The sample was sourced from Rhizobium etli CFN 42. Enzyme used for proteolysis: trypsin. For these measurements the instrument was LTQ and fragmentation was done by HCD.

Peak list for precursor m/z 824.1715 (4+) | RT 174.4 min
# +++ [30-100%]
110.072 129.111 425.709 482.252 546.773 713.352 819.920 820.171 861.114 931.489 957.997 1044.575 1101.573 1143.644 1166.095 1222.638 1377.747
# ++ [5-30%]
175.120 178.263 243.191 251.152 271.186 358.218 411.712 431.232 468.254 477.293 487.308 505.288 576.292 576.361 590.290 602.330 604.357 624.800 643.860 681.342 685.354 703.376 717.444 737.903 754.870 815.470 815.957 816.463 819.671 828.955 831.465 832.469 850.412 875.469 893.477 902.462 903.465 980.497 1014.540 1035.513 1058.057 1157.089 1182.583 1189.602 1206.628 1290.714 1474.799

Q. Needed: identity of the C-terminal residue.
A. Arginine (R)

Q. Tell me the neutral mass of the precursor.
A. 3292.657 Da, the result of (m/z minus 1.00728) times 4.

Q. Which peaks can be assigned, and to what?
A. y1+ +R (175.120), y7+ (831.465), y11++ (643.860), y14++ +QLE (828.955), y15++ +E (893.477), y16++ +E (957.997), y17++ +I (1014.540), y18++ +S (1058.057), y19++ +S (1101.573), y20++ +E (1166.095), y21++ +L (1222.638), y22+++ +H (861.114), b5+ (576.292), b6+ +H (713.352), b7+ +H (850.412), b7++ (425.709), b8++ +L (482.252), b9++ +E (546.773), b10++ +S (590.290), b13++ +SIE (754.870), y20-H2O++ (1157.089), b11-H2O++ (624.800), b12-H2O++ (681.342), a6+ (685.354), parent-H2O++++ (819.671), parent-NH3++++ (819.920), HL internal (251.152), imm. H (110.072), parent-NH3++++ isotope (820.171)

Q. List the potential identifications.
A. RNGTFHHLESSIEEQLEALRDELAELTR
Confidence in the match: 99%

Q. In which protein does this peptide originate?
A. Hypothetical conserved protein (RHE_CH03272, Q2K550), residues 13 to 40.

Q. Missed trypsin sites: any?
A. Count: 2. Location: after R1 and R20.

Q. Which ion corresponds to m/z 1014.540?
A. The ion at m/z 1014.540 is y17++, corresponding to the last 17 residues (IEEQLEALRDELAELTR), charge 2+.